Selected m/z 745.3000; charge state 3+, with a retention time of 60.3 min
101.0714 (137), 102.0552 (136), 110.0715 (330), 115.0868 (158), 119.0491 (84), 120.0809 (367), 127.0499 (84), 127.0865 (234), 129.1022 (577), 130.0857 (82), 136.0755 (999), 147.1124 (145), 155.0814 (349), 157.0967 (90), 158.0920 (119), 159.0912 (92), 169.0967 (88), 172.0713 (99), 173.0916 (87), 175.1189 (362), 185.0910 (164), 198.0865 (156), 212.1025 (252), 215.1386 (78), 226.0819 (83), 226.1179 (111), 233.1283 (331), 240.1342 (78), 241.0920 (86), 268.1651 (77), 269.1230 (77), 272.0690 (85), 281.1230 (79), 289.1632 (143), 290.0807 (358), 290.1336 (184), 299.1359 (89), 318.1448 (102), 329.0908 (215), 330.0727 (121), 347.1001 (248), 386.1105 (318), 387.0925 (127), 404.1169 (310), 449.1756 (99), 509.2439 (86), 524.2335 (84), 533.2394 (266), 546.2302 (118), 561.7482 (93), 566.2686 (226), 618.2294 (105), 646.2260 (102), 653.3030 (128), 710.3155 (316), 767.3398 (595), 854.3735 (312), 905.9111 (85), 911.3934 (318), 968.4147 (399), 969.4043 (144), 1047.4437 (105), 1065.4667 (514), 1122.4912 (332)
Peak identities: 175.1189 = y1+, 289.1632 = y3+, 509.2439 = y5+, 566.2686 = y6+, 653.3030 = y7+, 710.3155 = y8+, 767.3398 = y9+, 854.3735 = y10+, 911.3934 = y11+, 968.4147 = y12+, 1065.4667 = y13+, 533.2394 = y13++, 1122.4912 = y14+, 561.7482 = y14++, 290.0807 = b2+, 347.1001 = b3+, 404.1169 = b4+, 158.0920 = y1-NH3+, 318.1448 = y7-H2O++, 1047.4437 = y13-H2O+, 524.2335 = y13-H2O++, 272.0690 = b2-H2O+, 329.0908 = b3-H2O+, 330.0727 = b3-NH3+, 386.1105 = b4-H2O+, 387.0925 = b4-NH3+, 646.2260 = b6-H2O+, 127.0865 = internal GP-CO, 155.0814 = internal GP, 172.0713 = internal GN, 212.1025 = internal GGP, 269.1230 = internal GPGG, 299.1359 = internal PGGS, 546.2302 = internal PYGGGN, 136.0755 = Y immonium
Match: (carb)-N(deam)MGGPYGGGNYGPGGSGGSGGYGGR - probable
Chemical formula: C91H128N30O35S
Intensity explained: 67%
Source protein: Heterogeneous nuclear ribonucleoproteins A2/B1 (HNRNPA2B1, P22626)
Location: 326-350
Taxon: Homo sapiens
Neutral mass: 2232.878 Da

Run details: Organism of origin: Homo sapiens. Sample details: material: peripheral blood mononuclear cells; treatment: inflammatory stimulation; extract: nuclear proteins; method: Q Exactive LC-MS/MS. Digestion of the proteins employed trypsin. Peptide fragmentation: HCD.